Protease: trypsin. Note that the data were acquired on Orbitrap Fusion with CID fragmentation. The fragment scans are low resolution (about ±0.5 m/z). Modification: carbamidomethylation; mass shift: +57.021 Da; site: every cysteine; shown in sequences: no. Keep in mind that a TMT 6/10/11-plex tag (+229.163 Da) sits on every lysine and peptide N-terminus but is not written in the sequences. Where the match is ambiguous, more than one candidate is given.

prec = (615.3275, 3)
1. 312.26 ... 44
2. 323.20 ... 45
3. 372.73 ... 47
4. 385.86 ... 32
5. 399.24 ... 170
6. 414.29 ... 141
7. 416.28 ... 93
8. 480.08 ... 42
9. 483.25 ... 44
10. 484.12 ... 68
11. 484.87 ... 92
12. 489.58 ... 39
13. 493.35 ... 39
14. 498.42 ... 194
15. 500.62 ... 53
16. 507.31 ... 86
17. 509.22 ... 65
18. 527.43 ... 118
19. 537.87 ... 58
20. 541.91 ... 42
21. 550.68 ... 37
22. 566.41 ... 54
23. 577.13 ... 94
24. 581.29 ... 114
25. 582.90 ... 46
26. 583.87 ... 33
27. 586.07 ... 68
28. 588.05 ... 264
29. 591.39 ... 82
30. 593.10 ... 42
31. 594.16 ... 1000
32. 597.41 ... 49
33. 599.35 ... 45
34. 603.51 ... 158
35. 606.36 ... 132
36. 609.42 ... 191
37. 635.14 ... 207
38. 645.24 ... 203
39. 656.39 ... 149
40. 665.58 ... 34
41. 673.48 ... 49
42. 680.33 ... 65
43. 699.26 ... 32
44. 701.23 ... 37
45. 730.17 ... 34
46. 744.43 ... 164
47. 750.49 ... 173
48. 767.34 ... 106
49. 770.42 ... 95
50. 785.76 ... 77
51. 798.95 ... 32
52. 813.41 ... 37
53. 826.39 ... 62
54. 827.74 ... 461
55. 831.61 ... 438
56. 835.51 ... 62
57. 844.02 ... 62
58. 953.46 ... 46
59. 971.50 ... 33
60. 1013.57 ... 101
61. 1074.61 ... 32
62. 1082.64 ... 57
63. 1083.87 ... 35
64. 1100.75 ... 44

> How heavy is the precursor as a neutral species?
1842.961 Da, obtained as 3 × (m/z − 1.00728).

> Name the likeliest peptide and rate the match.
LALENGWSVM(+15.99)VSHR
Reliability: 0.99

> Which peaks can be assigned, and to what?
- y2, 312.26
- y3, 399.24
- b2, 414.29
- y7++, 416.28
- y4 or b7-H2O++, 498.42
- b7++, 507.31
- b3, 527.43
- y9++, 537.87
- b9-H2O++, 591.39
- parent-H2O+++, 609.42
- y5, 645.24
- b4, 656.39
- y6, 744.43
- b12++, 767.34
- b5, 770.42
- b6, 827.74
- y7, 831.61
- b13++, 835.51
- b7, 1013.57
- y9, 1074.61
- b8-H2O, 1082.64
- b8, 1100.75

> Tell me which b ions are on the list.
b2, b3, b4, b5, b6, b7, b8, b12 and b13.